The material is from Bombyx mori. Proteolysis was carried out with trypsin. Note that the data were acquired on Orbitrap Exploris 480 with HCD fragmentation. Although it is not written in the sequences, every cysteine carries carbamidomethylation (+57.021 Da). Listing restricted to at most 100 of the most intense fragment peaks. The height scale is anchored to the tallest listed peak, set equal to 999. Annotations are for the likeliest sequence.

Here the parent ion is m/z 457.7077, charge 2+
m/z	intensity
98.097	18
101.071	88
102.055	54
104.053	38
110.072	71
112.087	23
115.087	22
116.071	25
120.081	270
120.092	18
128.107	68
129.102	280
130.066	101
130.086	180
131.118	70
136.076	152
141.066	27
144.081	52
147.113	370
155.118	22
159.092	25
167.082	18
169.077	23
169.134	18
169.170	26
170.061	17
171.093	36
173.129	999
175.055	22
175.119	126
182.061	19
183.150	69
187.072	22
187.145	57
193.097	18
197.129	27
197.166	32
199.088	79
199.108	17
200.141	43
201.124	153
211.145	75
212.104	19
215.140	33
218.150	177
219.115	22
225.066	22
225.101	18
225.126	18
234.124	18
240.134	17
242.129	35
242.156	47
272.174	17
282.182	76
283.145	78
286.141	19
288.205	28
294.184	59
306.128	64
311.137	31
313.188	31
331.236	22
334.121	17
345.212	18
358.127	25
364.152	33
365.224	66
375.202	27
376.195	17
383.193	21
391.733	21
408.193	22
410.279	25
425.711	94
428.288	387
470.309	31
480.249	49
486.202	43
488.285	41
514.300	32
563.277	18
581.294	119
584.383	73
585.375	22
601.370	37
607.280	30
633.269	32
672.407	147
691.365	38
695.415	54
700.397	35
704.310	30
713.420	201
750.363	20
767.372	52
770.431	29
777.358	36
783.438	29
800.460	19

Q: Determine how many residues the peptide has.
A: Length: 7 residues.

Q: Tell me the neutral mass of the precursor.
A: Neutral mass: 913.401 Da; formula: (m/z − 1.00728) × 2.

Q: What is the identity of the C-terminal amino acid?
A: Lysine [K].

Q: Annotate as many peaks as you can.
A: 147.113 y1 +K | 218.150 y2 +A | 365.224 y3 +F | 480.249 y4 +D | 581.294 y5 +T | 767.372 y6 +W | 334.121 b2 +M[+15.9949]W | 129.102 y1-H2O | 130.086 y1-NH3 | 200.141 y2-H2O | 201.124 y2-NH3 | 563.277 y5-H2O | 486.202 b4-CH4SO | 633.269 b5-CH4SO | 704.310 b6-CH4SO | 306.128 a2 | 425.711 prec-CH4SO++ | 364.152 int. TDF | 104.053 imm(M) | 120.081 imm(F) | 159.092 imm(W)

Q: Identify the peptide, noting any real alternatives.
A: {"M[+15.9949]WTDFAK": "high"}

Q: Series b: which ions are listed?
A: b2.

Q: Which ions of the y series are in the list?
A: y1, y2, y3, y4, y5 and y6.